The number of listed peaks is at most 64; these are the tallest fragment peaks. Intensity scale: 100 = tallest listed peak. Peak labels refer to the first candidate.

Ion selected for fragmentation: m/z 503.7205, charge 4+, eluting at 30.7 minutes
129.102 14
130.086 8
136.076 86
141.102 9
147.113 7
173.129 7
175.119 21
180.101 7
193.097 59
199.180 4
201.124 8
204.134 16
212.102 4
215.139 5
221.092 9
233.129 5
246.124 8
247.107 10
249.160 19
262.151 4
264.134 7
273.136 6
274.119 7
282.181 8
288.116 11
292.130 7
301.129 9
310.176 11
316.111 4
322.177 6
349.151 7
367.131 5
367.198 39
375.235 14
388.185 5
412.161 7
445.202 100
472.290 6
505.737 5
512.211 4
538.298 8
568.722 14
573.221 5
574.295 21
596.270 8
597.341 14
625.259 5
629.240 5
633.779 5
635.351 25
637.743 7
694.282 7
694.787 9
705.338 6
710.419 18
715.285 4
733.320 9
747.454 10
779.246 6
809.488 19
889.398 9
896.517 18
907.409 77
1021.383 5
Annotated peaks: 129.102 y1-H2O | 130.086 y1-NH3 | 136.076 imm Y | 147.113 y1 | 193.097 a2 | 221.092 b2 | 310.176 y2 | 349.151 b3 | 512.211 b4 | 573.221 y9 2+ | 596.270 y5 | 629.240 y10-NH3 2+ | 637.743 y10 2+ | 694.282 y11 2+ | 694.787 y11 2+ M+1 | 733.320 y6
Best match: GYQYILEC[+57.0215]DHHGGD[+57.0215]YK
Match confidence: tentative, 50%
Other candidates: GYQYILEC[+57.0215]DHH[+57.0215]GGDYK (speculative, 15%)
The fragments leave the site open.

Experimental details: Sample: Homo sapiens. The sample: material: lens fiber cells; extract: urea-insoluble fraction. The peptides result from digestion with trypsin. Data were collected with HCD fragmentation on Q Exactive.